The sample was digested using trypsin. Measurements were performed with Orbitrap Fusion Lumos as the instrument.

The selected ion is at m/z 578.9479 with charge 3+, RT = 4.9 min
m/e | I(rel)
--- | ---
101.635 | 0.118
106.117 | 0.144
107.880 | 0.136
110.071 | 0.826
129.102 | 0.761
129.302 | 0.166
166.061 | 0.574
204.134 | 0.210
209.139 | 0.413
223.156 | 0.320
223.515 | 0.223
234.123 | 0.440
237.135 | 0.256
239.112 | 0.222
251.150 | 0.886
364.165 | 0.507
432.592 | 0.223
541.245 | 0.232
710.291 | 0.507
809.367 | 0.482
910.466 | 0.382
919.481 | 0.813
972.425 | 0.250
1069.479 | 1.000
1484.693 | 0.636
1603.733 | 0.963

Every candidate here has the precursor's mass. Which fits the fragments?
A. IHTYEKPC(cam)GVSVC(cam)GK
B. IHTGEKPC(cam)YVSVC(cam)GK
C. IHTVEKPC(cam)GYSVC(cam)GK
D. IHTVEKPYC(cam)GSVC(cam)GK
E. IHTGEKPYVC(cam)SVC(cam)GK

E fits best. Per candidate, the matched b and y ions number 4 for A, 6 for B, 4 for C, 4 for D and 8 for E.

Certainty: very high
Fragment matches:
204.134 → y(2) +GK
364.165 → y(3) +C(cam)
710.291 → y(6) +C(cam)SV
809.367 → y(7) +V
972.425 → y(8) +Y
1069.479 → y(9) +P
1484.693 → y(13)
251.150 → b(2) +IH
129.102 → y(1)-H2O
1603.733 → y(14)-H2O
223.156 → a(2)
239.112 → int(HT)
110.071 → imm H